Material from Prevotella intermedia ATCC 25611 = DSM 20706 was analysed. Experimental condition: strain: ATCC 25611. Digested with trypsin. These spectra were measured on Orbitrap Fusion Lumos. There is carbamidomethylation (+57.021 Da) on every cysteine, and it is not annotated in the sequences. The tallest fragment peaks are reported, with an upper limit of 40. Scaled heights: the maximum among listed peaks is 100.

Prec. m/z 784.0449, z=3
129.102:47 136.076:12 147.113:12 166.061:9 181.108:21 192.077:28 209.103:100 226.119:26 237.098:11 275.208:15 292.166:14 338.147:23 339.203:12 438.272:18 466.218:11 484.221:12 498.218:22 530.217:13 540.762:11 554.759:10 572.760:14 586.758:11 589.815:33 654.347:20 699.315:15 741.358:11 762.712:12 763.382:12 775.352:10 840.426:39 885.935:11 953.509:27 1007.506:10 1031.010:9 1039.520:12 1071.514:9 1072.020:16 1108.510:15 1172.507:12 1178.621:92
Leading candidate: AHEDKPM(+15.99)SM(+15.99)LPQIWTDYKK
Certainty: 99%
Modified residues: oxidation on M7 and oxidation on M9
Backbone bonds with an ion: 10 of 18
Matched peaks:
y1-H2O	129.102
imm(Y)	136.076
y1	147.113
a2	181.108
b2	209.103
int(PQ)	226.119
y2	275.208
int(YK)	292.166
b3	338.147
int(LPQ)	339.203
y3	438.272
b9(2+)	530.217
b10(2+)	586.758
y9(2+)	589.815
y5	654.347
b12(2+)	699.315
int(PQIWTD)	741.358
precursor-CH4SO(3+)	762.712
y6	840.426
y7	953.509
y17-CH4SO(2+)	1039.520
y17(2+)	1071.514
y17(2+) isotope	1072.020
b10-CH4SO	1108.510
b10	1172.507
y9	1178.621